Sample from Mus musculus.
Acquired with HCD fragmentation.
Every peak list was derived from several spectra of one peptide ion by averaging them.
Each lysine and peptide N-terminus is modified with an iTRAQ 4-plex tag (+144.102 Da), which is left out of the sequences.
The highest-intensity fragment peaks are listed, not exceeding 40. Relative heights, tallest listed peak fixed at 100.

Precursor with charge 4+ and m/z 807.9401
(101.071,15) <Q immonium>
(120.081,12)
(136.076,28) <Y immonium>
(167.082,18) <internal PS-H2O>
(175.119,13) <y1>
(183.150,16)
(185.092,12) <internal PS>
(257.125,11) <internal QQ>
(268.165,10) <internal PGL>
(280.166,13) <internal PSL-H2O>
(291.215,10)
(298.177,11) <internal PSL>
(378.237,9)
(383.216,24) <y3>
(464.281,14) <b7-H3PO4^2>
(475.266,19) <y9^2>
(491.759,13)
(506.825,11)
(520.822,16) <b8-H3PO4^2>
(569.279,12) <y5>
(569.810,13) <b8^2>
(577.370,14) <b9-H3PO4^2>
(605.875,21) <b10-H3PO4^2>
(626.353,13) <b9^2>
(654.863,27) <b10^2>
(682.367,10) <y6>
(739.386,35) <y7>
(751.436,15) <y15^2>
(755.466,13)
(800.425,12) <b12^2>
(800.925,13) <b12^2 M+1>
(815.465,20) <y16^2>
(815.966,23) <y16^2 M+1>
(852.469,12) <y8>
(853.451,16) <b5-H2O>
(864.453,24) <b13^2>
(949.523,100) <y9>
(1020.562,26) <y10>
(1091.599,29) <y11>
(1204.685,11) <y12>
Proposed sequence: SKSLS(+79.97)PGLLGYQQPSLLAAPLGLADAHR (confidence 40%) / SKS(+79.97)LSPGLLGYQQPSLLAAPLGLADAHR (confidence 30%) / S(+79.97)KSLSPGLLGYQQPSLLAAPLGLADAHR (confidence 25%)
The peaks do not settle the modification site.